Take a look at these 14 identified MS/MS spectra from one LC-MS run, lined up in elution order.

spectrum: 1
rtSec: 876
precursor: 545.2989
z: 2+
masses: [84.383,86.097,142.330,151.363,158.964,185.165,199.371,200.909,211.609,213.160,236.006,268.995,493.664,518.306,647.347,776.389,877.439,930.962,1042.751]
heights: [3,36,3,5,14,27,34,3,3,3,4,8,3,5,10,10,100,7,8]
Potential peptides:
1. IVTEENTKR (99%)
Theoretical neutral mass: 1088.5826 Da | Matched intensity: 67%
Peak assignments: [(877.439, "y7"), (86.097, "immonium L/I"), (185.165, "a2"), (776.389, "y6"), (647.347, "y5"), (518.306, "y4"), (213.160, "b2")]

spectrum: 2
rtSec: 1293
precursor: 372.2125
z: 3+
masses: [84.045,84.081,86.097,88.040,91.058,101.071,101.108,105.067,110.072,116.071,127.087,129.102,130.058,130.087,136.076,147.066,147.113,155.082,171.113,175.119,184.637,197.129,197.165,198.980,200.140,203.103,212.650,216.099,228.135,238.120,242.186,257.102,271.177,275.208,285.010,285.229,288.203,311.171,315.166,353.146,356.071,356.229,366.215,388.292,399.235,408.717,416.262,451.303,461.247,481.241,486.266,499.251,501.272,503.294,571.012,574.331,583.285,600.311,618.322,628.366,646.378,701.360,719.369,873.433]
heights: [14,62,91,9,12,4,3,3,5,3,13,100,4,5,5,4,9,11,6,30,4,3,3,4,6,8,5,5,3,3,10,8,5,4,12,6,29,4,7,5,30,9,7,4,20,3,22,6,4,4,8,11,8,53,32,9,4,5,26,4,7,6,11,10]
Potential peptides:
1. LKGPTDSQIR (99%)
Theoretical neutral mass: 1113.6142 Da | Matched intensity: 54%
Peak assignments: [(86.097, "immonium L/I"), (84.081, "immonium K-NH3"), (503.294, "y4"), (175.119, "y1"), (288.203, "y2"), (618.322, "y5"), (416.262, "y3"), (399.235, "y3-NH3"), (84.045, "immonium Q-NH3"), (127.087, "internal GP-CO"), (719.369, "y6"), (155.082, "internal GP"), (242.186, "b2"), (88.040, "immonium D"), (486.266, "y4-NH3"), (501.272, "y9++"), (701.360, "y6-H2O"), (600.311, "y5-H2O"), (216.099, "internal SQ"), (271.177, "y2-NH3"), (101.071, "immonium Q"), (408.717, "y7++"), (101.108, "immonium K")]

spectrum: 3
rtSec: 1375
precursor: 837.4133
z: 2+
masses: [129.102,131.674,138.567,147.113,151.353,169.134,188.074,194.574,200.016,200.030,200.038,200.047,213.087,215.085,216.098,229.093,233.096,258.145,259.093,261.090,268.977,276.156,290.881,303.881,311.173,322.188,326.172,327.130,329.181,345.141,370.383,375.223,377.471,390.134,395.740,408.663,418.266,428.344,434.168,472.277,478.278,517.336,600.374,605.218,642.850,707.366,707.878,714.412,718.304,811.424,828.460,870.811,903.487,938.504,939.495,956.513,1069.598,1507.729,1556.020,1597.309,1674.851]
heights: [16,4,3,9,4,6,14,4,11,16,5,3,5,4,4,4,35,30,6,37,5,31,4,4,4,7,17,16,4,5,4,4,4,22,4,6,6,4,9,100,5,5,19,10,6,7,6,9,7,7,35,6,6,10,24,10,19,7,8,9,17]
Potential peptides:
1. MEETNLQNNKPVEK (99%)
Theoretical neutral mass: 1672.8090 Da | Matched intensity: 71%
Peak assignments: [(472.277, "y4"), (261.090, "b2"), (828.460, "y7"), (233.096, "a2"), (276.156, "y2"), (258.145, "y2-H2O"), (939.495, "y8-NH3"), (390.134, "b3"), (1069.598, "y9"), (600.374, "y5"), (326.172, "internal PVE"), (129.102, "y1-H2O"), (327.130, "internal ETN-H2O"), (605.218, "b5"), (938.504, "y8-H2O"), (956.513, "y8"), (147.113, "y1"), (714.412, "y6"), (707.366, "y12++"), (811.424, "y7-NH3"), (718.304, "b6"), (259.093, "internal EE"), (642.850, "y11++"), (345.141, "internal ETN"), (216.098, "internal TN"), (375.223, "y3"), (229.093, "internal NN"), (311.173, "internal TNL-H2O"), (329.181, "internal TNL")]

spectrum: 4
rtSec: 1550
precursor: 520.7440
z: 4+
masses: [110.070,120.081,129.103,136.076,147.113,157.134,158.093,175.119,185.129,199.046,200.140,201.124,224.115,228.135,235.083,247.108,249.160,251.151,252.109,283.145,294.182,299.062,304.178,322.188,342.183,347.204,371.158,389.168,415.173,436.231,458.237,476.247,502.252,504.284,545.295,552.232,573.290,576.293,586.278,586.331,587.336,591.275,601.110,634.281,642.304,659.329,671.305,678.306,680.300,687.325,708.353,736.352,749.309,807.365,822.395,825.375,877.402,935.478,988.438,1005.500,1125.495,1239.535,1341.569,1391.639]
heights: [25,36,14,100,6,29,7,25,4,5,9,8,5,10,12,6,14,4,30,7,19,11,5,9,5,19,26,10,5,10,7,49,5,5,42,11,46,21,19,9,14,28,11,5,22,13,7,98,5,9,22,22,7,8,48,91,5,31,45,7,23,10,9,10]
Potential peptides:
1. MEEVTVAEADKKDDENTR (90%)
Theoretical neutral mass: 2078.9426 Da | Matched intensity: 7%
Peak assignments: [(175.119, "y1"), (1391.639, "y12"), (687.325, "y12-H2O++"), (1005.500, "y8"), (158.093, "y1-NH3"), (671.305, "b6-H2O"), (749.309, "y6"), (877.402, "y7"), (634.281, "y5")]
Likely also present: ALHNHYFSDETAR/3 at m/z 520.91, with b2 185.129, b3 322.188, y3 347.204, b4 436.231, y4 476.247, b5 573.290, y5 591.275, y6 678.306, b6 736.352, y7 825.375, y8 988.438, y9 1125.495, y10 1239.535

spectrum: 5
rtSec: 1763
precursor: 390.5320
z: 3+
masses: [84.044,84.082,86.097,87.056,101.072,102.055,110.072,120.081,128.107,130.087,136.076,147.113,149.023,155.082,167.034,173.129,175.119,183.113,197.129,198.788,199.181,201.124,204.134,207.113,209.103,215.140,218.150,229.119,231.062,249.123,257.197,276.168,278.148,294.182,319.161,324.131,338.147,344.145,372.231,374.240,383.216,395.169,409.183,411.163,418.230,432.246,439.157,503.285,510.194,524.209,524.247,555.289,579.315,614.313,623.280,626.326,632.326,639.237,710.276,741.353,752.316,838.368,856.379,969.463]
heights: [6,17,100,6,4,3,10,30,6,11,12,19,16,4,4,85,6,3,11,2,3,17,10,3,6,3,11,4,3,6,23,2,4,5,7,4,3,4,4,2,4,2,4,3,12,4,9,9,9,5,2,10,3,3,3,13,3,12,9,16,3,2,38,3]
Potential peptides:
1. SIIDDAHAEAK (99%)
Theoretical neutral mass: 1168.5724 Da | Matched intensity: 64%
Peak assignments: [(86.097, "immonium L/I"), (173.129, "a2"), (856.379, "y8"), (147.113, "y1"), (84.082, "immonium K-NH3"), (201.124, "b2"), (741.353, "y7"), (626.326, "y6"), (418.230, "y4"), (218.150, "y2"), (130.087, "y1-NH3"), (110.072, "immonium H"), (555.289, "y5"), (439.157, "internal DDAH"), (209.103, "internal AH"), (84.044, "immonium E-H2O"), (344.145, "internal IDD"), (229.119, "internal ID"), (409.183, "internal AHAE"), (324.131, "internal DAH"), (278.148, "y5++"), (183.113, "b2-H2O"), (102.055, "immonium E"), (231.062, "internal DD"), (969.463, "y9"), (338.147, "internal HAE"), (838.368, "y8-H2O"), (395.169, "internal DAHA")]

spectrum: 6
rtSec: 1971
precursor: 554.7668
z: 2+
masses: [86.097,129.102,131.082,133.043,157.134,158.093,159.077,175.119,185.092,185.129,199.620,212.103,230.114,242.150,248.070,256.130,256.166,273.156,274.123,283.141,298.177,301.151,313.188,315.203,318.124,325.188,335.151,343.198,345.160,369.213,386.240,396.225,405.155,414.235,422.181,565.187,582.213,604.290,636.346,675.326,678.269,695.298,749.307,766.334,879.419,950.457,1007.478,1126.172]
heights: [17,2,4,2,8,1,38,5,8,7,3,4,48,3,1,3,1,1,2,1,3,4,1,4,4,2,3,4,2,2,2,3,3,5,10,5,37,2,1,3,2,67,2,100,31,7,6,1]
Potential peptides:
1. TGALALC[Carbamidomethyl]SC[Carbamidomethyl]R (99%)
Theoretical neutral mass: 1107.5165 Da | Matched intensity: 93%
Peak assignments: [(766.334, "y6"), (695.298, "y5"), (230.114, "b3"), (159.077, "b2"), (582.213, "y4"), (879.419, "y7"), (86.097, "immonium L/I"), (422.181, "y3"), (157.134, "internal AL-CO"), (950.457, "y8"), (185.129, "internal AL"), (1007.478, "y9"), (565.187, "y4-NH3"), (175.119, "y1"), (414.235, "b5"), (343.198, "b4"), (212.103, "b3-H2O"), (315.203, "a4"), (131.082, "a2"), (318.124, "y2-NH3"), (405.155, "y3-NH3"), (396.225, "b5-H2O"), (242.150, "internal GAL"), (335.151, "y2"), (749.307, "y6-NH3"), (386.240, "a5"), (325.188, "b4-H2O"), (678.269, "y5-NH3"), (133.043, "immonium C(cam)"), (274.123, "internal LC[Carbamidomethyl]"), (345.160, "internal ALC[Carbamidomethyl]"), (256.166, "internal ALA"), (158.093, "y1-NH3"), (248.070, "internal C[Carbamidomethyl]S"), (313.188, "internal GALA")]

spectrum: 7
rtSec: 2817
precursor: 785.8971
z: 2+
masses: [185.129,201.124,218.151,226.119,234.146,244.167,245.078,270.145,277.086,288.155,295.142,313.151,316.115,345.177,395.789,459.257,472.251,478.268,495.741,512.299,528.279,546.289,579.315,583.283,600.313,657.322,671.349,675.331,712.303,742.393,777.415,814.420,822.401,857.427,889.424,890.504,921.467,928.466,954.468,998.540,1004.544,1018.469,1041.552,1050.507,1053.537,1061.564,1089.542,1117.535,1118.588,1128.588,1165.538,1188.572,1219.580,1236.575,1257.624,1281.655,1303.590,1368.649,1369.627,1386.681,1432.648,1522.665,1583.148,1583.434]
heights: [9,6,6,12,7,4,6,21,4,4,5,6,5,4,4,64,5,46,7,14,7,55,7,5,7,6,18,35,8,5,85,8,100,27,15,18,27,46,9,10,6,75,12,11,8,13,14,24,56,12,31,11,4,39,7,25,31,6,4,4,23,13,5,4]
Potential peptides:
1. ALEESIAWAQNNPK (90%)
Theoretical neutral mass: 1569.7787 Da | Matched intensity: 14%
Peak assignments: [(928.466, "y8"), (857.427, "y7"), (671.349, "y6"), (1128.588, "y10"), (1041.552, "y9"), (185.129, "b2"), (600.313, "y5"), (1257.624, "y11"), (1368.649, "y12-H2O"), (472.251, "y4"), (583.283, "y5-NH3"), (244.167, "y2"), (1386.681, "y12")]

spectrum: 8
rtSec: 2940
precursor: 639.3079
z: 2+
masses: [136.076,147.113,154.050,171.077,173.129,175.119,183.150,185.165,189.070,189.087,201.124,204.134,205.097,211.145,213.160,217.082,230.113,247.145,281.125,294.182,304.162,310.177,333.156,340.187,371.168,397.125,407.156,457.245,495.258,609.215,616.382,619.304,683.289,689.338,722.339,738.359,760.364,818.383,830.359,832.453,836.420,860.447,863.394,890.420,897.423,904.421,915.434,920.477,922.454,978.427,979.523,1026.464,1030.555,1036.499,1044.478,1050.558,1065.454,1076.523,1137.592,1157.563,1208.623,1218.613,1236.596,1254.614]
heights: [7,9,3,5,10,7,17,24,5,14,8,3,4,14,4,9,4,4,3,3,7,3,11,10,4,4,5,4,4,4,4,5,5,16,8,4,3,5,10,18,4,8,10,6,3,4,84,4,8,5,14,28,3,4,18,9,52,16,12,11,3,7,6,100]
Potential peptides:
1. VISDYNEYFK (99%)
Theoretical neutral mass: 1276.5976 Da | Matched intensity: 17%
Peak assignments: [(1065.454, "y8"), (185.165, "a2"), (863.394, "y6"), (147.113, "y1"), (136.076, "immonium Y"), (978.427, "y7"), (457.245, "y3"), (213.160, "b2"), (294.182, "y2")]

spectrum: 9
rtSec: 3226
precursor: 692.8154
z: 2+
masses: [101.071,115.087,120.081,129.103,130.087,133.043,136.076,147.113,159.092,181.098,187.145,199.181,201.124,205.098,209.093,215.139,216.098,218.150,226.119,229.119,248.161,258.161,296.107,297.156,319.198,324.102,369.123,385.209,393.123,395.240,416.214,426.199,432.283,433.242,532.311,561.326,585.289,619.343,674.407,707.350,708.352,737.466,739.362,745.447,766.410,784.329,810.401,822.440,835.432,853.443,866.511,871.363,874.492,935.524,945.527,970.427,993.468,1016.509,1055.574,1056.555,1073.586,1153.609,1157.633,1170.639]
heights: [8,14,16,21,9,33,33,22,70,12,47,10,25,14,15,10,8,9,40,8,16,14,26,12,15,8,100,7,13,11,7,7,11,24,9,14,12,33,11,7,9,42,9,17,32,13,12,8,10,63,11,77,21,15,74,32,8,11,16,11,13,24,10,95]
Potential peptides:
1. [Gln->pyro-Glu]-QPC[Carbamidomethyl]YSFSVNTAK (99%)
Theoretical neutral mass: 1383.6129 Da | Matched intensity: 36%
Peak assignments: [(369.123, "b3"), (853.443, "y8"), (136.076, "immonium Y"), (619.343, "y6"), (133.043, "immonium C(cam)"), (766.410, "y7"), (201.124, "y2-NH3"), (433.242, "y4"), (147.113, "y1"), (129.103, "y1-H2O"), (120.081, "immonium F"), (209.093, "b2"), (319.198, "y3"), (181.098, "a2"), (1016.509, "y9"), (835.432, "y8-H2O"), (218.150, "y2"), (130.087, "y1-NH3"), (532.311, "y5"), (101.071, "immonium Q"), (416.214, "y4-NH3")]
Likely also present: TIPQAEALEAITK/2 at m/z 692.89, with b2 215.139, y2 248.161, y4 432.283, y5 561.326, y6 674.407, y7 745.447, y8 874.492, y9 945.527, y10 1073.586, y11 1170.639

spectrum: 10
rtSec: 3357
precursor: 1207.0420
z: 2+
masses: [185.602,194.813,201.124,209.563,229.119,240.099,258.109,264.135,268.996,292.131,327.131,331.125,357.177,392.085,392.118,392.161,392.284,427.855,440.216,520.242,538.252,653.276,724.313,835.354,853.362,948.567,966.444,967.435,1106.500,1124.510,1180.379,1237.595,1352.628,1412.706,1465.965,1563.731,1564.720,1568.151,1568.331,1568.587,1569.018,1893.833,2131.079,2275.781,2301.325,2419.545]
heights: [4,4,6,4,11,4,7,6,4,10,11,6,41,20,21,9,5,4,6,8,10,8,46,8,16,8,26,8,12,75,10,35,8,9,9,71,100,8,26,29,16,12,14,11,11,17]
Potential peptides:
1. VEQYSQDPNDLGTLEADDFEK (99%)
Theoretical neutral mass: 2412.0605 Da | Matched intensity: 56%
Peak assignments: [(1124.510, "y10"), (1563.731, "y14"), (724.313, "y6"), (357.177, "b3"), (1237.595, "y11"), (966.444, "y8"), (853.362, "y7"), (1893.833, "y17"), (1106.500, "y10-H2O"), (229.119, "b2"), (327.131, "internal DPN"), (538.252, "y4"), (292.131, "internal QY"), (653.276, "y5"), (520.242, "b4"), (1352.628, "y12"), (835.354, "y7-H2O"), (258.109, "internal EQ"), (201.124, "a2"), (264.135, "internal QY-CO"), (440.216, "internal PNDL"), (331.125, "internal SQD"), (240.099, "internal EQ-H2O")]

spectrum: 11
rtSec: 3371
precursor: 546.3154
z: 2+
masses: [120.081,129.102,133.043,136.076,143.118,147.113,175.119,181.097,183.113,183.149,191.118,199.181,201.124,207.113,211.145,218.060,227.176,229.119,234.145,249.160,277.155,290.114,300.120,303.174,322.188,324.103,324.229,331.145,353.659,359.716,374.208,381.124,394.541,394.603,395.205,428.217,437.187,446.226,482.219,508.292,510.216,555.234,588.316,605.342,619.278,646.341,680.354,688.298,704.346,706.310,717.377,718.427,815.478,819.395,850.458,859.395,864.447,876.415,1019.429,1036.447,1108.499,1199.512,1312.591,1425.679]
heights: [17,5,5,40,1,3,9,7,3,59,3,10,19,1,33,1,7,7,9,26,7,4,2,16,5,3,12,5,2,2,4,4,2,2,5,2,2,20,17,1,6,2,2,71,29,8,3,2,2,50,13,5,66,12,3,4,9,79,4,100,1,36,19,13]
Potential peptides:
1. LYPLPLYGR (99%)
Theoretical neutral mass: 1090.6175 Da | Matched intensity: 28%
Peak assignments: [(605.342, "y5"), (815.478, "y7"), (136.076, "immonium Y"), (249.160, "a2"), (303.174, "y5++"), (175.119, "y1"), (277.155, "b2"), (718.427, "y6"), (395.205, "y3"), (374.208, "b3"), (588.316, "y5-NH3"), (359.716, "y6++"), (508.292, "y4")]
Likely also present: LPLLYC[Carbamidomethyl]GLSHC[Carbamidomethyl]FR/3 at m/z 545.94, with b2 211.145, y2 322.188, b3 324.229, y3 482.219, y4 619.278, y5 706.310, y6 819.395, y7 876.415, y8 1036.447, y9 1199.512, y10 1312.591, y11 1425.679

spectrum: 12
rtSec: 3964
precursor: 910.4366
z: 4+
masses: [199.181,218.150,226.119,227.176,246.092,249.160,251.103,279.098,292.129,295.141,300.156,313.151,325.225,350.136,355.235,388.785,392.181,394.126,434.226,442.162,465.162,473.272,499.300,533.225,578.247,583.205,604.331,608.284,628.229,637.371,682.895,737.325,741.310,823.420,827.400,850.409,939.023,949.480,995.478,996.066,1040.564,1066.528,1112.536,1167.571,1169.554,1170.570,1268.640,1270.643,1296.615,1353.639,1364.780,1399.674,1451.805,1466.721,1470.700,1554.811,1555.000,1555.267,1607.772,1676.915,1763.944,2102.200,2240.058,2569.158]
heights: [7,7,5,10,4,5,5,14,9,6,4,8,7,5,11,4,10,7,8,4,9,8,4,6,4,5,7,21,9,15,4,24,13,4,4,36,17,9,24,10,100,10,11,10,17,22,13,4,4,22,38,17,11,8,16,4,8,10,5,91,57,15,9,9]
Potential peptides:
1. AAYQTIATHLSTLENDSSQHAMVGYVLENTMSR (90%)
Theoretical neutral mass: 3637.7141 Da | Matched intensity: 21%
Peak assignments: [(850.409, "y7"), (737.325, "y6"), (608.284, "y5"), (1169.554, "y10"), (1399.674, "y12"), (1470.700, "y13"), (1268.640, "y11"), (1112.536, "y9"), (949.480, "y8"), (2569.158, "y23"), (2240.058, "b21"), (1607.772, "y14")]

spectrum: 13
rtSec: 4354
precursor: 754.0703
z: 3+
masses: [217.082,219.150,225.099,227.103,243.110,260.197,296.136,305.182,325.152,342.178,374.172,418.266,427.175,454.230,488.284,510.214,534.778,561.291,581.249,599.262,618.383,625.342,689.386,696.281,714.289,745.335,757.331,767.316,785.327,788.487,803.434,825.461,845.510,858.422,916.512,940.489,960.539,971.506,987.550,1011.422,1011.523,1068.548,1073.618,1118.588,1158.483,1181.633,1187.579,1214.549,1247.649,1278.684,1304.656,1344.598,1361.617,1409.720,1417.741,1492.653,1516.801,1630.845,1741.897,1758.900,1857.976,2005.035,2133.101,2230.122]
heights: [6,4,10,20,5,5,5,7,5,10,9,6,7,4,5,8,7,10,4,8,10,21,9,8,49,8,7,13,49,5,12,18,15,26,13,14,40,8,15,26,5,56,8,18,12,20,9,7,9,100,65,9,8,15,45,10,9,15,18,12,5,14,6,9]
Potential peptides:
1. TEGAKEEIISEIDGGITVLTGK (90%)
Theoretical neutral mass: 2259.1846 Da | Matched intensity: 15%
Peak assignments: [(960.539, "y10"), (858.422, "b8"), (845.510, "y9"), (618.383, "y6"), (1187.579, "b11"), (745.335, "b7"), (971.506, "b9"), (1073.618, "y11"), (599.262, "b6-NH3"), (305.182, "y3"), (418.266, "y4"), (788.487, "y8")]
Likely also present: HSAMTADAPEFVQNVLGEMALNKGDELK/4 at m/z 754.62, with b2 225.099, y2 260.197, b3 296.136, b4 427.175, y5 561.291, y6 689.386, b7 714.289, b8 785.327, y8 916.512, y9 987.550, b10 1011.422, y10 1118.588, b11 1158.483, y12 1304.656, y13 1417.741, y14 1516.801, y15 1630.845, y16 1758.900, y17 1857.976, y18 2005.035

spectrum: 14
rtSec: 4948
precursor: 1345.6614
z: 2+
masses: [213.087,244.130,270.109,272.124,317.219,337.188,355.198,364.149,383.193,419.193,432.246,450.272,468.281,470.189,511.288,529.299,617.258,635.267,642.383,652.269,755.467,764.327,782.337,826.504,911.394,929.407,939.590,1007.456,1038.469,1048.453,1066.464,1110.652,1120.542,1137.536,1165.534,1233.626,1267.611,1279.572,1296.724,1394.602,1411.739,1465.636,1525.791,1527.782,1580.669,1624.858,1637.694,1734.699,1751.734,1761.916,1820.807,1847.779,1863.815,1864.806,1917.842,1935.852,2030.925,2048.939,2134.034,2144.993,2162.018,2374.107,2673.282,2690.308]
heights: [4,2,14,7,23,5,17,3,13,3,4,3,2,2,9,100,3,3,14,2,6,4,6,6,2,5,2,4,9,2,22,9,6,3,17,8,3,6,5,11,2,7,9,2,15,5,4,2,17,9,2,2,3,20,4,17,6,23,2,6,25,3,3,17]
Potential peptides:
1. DGVFSEFFHVNDADGNLALIPDGIK (99%)
Theoretical neutral mass: 2689.3024 Da | Matched intensity: 89%
Peak assignments: [(529.299, "y5"), (2162.018, "b20"), (2048.939, "b19"), (317.219, "y3"), (1066.464, "b9"), (1864.806, "b17"), (1935.852, "b18"), (1751.734, "b16"), (1165.534, "b10"), (2690.308, "prec"), (1580.669, "b14"), (642.383, "y6"), (270.109, "internal PDG"), (383.193, "internal IPDG"), (1394.602, "b12"), (511.288, "y5-H2O"), (1110.652, "y11"), (1761.916, "y17"), (1038.469, "a9"), (1525.791, "y15"), (1465.636, "b13"), (272.124, "b3"), (755.467, "y7"), (1279.572, "b11"), (782.337, "b7"), (2030.925, "b19-H2O"), (2144.993, "b20-NH3"), (826.504, "y8"), (1624.858, "y16"), (1296.724, "y13"), (929.407, "b8"), (1637.694, "b15"), (432.246, "y4"), (764.327, "b7-H2O"), (1917.842, "b18-H2O"), (213.087, "internal PD"), (617.258, "b6-H2O"), (1137.536, "a10"), (2374.107, "b22"), (635.267, "b6"), (364.149, "internal FSE"), (419.193, "b4"), (1048.453, "b9-H2O"), (244.130, "a3"), (939.590, "y9"), (911.394, "b8-H2O"), (1734.699, "b16-NH3"), (1411.739, "y14"), (1847.779, "b17-NH3"), (2134.034, "a20")]

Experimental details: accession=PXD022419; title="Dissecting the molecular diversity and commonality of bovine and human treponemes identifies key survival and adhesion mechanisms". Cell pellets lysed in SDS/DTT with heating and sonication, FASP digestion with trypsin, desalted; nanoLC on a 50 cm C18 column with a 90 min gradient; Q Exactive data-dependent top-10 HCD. Sample conditions: organism: Treponema phagedenis; material: cell pellet. Peptides were generated by digestion with trypsin. The experiment used Q Exactive as its mass spectrometer.